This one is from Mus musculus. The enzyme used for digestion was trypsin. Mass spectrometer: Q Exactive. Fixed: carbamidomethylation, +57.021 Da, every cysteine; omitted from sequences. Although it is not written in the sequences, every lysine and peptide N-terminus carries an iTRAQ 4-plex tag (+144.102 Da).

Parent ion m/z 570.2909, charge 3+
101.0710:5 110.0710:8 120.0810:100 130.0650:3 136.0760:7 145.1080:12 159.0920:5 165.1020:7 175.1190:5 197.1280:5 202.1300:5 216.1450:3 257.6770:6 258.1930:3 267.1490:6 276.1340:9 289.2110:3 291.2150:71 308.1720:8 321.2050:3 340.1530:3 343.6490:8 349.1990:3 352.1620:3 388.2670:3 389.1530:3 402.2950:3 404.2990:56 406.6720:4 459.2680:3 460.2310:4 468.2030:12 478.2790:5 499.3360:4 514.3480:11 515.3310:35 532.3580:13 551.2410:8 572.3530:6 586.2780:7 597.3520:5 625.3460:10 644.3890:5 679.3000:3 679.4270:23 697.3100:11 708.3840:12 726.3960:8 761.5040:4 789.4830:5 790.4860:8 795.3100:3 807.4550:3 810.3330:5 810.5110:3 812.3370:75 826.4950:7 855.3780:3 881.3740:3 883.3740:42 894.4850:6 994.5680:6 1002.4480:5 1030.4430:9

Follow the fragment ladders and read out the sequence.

The precursor is at m/z 570.2909, its charge is 3+, and its neutral mass is 1707.851 Da.

The y ions, taken from the C-terminus, build up from water plus a proton (19.018):
y1 291.2150: +272.1972 = K(+144.10)
y2 404.2990: +113.0840 = L/I
y3 532.3580: +128.0590 = Q
y4 679.4270: +147.0690 = F
y5 826.4950: +147.0680 = F
Last y ion to whole peptide (MH+): 882.36 = residues left unassigned

We read the b series from the N-terminus, starting from a proton (1.007):
b1 308.1720: +307.1647 = Y with the terminal +144.10
b2 468.2030: +160.0310 = C(+57.02)
b4 697.3100: +229.1070 = a gap that may be Q + T (this step gives no order)
b5 812.3370: +115.0270 = D
b6 883.3740: +71.0370 = A
b7 1030.4430: +147.0690 = F

So far the sequence reads YC{229.1070}DAFFQLK, with masses in place of the unread parts. Read L as L or I.

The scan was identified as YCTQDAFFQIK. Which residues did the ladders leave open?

TQ accounts for the 229.1070 gap (calc. 229.106).
The whole peptide comes to 1707.853 Da, against 1707.851 measured.

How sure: confident
Annotation: imm Q (101.07) | imm F (120.08) | imm Y (136.08) | cleaved tag (145.11) | internal FQ (276.13) | y1 (291.22) | b1 (308.17) | y2 (404.30) | b2 (468.20) | y3-18 (514.35) | y3-17 (515.33) | y3 (532.36) | b3-18 (551.24) | b4-18 (679.30) | y4 (679.43) | b4 (697.31) | b5-17 (795.31) | b5 (812.34) | y5 (826.50) | a6 (855.38) | b6 (883.37) | a7 (1002.45) | b7 (1030.44)